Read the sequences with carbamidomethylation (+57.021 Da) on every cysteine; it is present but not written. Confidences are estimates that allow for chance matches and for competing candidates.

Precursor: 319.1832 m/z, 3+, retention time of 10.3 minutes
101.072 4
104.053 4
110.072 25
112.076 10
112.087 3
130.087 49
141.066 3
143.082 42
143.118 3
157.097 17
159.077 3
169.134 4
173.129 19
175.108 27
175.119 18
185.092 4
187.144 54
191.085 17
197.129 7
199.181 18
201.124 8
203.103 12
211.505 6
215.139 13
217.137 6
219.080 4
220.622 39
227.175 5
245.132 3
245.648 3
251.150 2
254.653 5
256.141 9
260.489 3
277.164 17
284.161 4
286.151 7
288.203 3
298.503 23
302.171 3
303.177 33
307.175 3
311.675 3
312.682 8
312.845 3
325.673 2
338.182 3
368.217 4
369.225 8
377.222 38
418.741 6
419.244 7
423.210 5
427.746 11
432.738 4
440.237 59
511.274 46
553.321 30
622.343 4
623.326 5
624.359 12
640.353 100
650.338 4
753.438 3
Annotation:
mz,ion
101.072,imm Q
110.072,imm H
112.087,imm R-NH3
173.129,internal-LS-CO
175.108,a2
175.119,y1
185.092,b2-H2O
187.144,internal-TL-CO
197.129,internal-TL-H2O
201.124,internal-LS
203.103,b2
215.139,internal-TL
220.622,y3^2
251.150,internal-LH
277.164,y4^2
284.161,internal-TLS-H2O
286.151,y2-NH3
302.171,internal-TLS
303.177,y2
311.675,y5-H2O^2
338.182,internal-SLH
368.217,y6-H2O^2
377.222,y6^2
418.741,y7-H2O^2
423.210,y3-NH3
427.746,y7^2
440.237,y3
553.321,y4
622.343,y5-H2O
623.326,y5-NH3
640.353,y5
753.438,y6
Match: TTLSLHQR
Probability: 0.99
Alternative assignments: none close
PTMs: none
Formula: C40H70N14O13
Intensity explained: 63%
Bond coverage: 7 of 7
From protein: Zinc finger protein 567 (ZNF567, Q8N184)
Organism: Homo sapiens
Precursor neutral mass: 954.528 Da
Stretches of unproven order: none

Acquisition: Source organism: Homo sapiens. Experimental condition: strain: U2OS; material: cells; method: Q Exactive HF; fraction: F5. The digest was prepared with trypsin. Peptide fragmentation: HCD.